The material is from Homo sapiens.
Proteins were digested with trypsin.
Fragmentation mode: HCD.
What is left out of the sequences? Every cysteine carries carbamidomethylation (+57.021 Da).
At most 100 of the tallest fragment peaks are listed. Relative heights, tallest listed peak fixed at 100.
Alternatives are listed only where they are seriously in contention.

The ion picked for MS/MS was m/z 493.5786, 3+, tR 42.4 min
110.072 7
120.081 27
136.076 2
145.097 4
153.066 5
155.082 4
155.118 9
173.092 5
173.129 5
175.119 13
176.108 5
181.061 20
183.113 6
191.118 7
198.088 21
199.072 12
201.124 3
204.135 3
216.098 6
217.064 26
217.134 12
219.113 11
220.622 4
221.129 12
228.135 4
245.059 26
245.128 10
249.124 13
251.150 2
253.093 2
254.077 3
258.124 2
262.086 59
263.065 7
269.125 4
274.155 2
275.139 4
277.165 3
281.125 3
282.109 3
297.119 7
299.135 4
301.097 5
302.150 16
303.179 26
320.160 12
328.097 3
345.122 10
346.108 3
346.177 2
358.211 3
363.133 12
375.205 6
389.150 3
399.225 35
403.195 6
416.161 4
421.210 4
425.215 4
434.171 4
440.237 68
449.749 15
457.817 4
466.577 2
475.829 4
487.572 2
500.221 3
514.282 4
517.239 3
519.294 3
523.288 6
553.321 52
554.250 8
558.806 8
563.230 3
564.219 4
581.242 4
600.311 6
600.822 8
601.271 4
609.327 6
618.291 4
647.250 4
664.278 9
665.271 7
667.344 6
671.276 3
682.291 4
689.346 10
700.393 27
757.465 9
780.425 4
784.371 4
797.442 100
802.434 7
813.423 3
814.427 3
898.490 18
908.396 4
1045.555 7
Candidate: M[Oxidation]NTAFTPFLHQR, secure, 99%
Modifications: oxidation on M1
Error: +0.2 ppm
Share of listed intensity explained: 73%
Protein match: Folliculin (FLCN, Q8NFG4)
Location: 222-233
Measured neutral mass: 1477.714 Da
Order not fixed by the main ion series: M1-N2
Ions assigned: {"y6": 797.442, "y3": 440.237, "b2": 262.086, "y4": 553.321, "y6^2": 399.225, "imm(F)": 120.081, "y5": 700.393, "b2-NH3": 245.059, "y2": 303.179, "b2-CH4SO": 198.088, "y7": 898.490, "int. TAF-H2O": 302.150, "y7^2": 449.749, "y1": 175.119, "int. FT": 249.124, "int. FT-CO": 221.129, "int. PF-CO": 217.134, "int. TAF": 320.160, "b3": 363.133, "int. AF": 219.113, "int. PF": 245.128, "b3-H2O": 345.122, "b6-H2O": 664.278, "y9^2": 558.806, "y8": 1045.555, "int. AF-CO": 191.118, "imm(H)": 110.072, "y10^2": 609.327, "int. NT": 216.098, "y8^2": 523.288, "int. TA": 173.092, "int. TAFT": 421.210, "y8-H2O^2": 514.282, "b5": 581.242, "int. TA-CO": 145.097, "b6-CH4SO": 618.291, "b3-CH4SO": 299.135, "b4": 434.171, "y3^2": 220.622, "b4-H2O": 416.161, "b6": 682.291, "int. TA-H2O": 155.082, "b5-NH3": 564.219, "b8-H2O": 908.396, "y4^2": 277.165, "b5-CH4SO": 517.239, "b3-NH3": 346.108, "int. PFL": 358.211, "b5-H2O": 563.230, "parent-H2O^3": 487.572, "int. FTP": 346.177, "int. LH": 251.150}